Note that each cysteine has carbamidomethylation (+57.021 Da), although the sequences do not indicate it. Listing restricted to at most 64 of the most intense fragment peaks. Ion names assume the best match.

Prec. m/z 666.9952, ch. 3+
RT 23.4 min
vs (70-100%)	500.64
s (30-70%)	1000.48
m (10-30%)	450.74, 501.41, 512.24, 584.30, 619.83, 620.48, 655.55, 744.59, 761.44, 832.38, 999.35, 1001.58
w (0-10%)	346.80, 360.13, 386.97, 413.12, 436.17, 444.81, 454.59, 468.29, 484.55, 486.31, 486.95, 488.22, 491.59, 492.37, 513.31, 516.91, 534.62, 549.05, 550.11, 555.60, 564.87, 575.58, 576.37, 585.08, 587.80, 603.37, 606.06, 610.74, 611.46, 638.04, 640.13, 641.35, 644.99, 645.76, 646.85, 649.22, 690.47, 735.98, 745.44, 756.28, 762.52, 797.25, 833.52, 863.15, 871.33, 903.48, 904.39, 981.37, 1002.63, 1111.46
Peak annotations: 603.37 y5, 761.44 y7, 832.38 y8, 903.48 y9, 1000.48 y10, 564.87 y11^2, 744.59 y14^2, 413.12 b4, 512.24 b5, 756.28 b7, 871.33 b8, 999.35 b9, 584.30 b11^2, 619.83 b12^2, 655.55 b13^2, 981.37 b9-H2O, 500.64 y10^2 or b9^2, 513.31 b5 isotope, 762.52 y7 isotope, 833.52 y8 isotope, 904.39 y9 isotope, 1001.58 y10 isotope
Top hit: AGHM(ox)VPM(ox)DQPAAASTIIEK
How sure: secure, 99%
Mass error: +4.4 ppm
Explained intensity: 63%
Bond coverage: 10 of 18
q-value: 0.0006
Order taken from the database: A1-M4, P6-M7, T15-K19

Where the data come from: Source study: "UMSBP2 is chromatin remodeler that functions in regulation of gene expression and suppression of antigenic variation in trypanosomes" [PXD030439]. The material is from Trypanosoma brucei. Sample conditions: material: cell lysate; treatment: affinity pull-down with TbUMSBP2 bait; extract: high-salt eluate, SDS-PAGE gel band, tryptic digest. Peptides were produced with trypsin as the protease. Fragment spectra were generated by CID and measured on LTQ Orbitrap. Expect fragment mass errors of up to 0.5 m/z.